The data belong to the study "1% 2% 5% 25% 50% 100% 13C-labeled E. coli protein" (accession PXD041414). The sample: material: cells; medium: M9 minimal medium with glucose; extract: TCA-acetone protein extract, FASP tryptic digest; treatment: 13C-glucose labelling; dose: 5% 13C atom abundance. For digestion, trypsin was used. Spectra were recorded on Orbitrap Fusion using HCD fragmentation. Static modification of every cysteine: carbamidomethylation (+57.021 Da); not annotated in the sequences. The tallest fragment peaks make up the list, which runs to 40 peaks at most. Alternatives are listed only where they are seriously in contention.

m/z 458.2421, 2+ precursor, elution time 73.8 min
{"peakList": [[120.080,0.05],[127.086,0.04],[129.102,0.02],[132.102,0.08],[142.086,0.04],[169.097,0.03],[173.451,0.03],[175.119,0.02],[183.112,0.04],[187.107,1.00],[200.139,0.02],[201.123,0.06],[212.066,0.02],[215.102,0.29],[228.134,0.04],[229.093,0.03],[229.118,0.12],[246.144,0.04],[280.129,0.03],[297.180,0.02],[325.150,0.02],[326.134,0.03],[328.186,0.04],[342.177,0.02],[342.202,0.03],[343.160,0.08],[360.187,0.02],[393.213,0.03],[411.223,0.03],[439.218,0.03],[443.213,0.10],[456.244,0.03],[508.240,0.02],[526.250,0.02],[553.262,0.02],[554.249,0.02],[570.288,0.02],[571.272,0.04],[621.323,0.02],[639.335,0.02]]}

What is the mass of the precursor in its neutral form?
The neutral mass is 914.470 Da, from (m/z − 1.00728) × 2.

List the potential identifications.
1. DVLDLNNL, probability 99%

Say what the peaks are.
132.10 → y1
187.11 → a2
215.10 → b2
228.13 → y2-H2O
229.09 → internal-NN
229.12 → y2-NH3
246.14 → y2
328.19 → b3
342.18 → y3-H2O
342.20 → internal-LDL
343.16 → y3-NH3
360.19 → y3
443.21 → b4
456.24 → y4-NH3
570.29 → y5-H2O
571.27 → y5-NH3

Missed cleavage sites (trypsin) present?
No missed sites.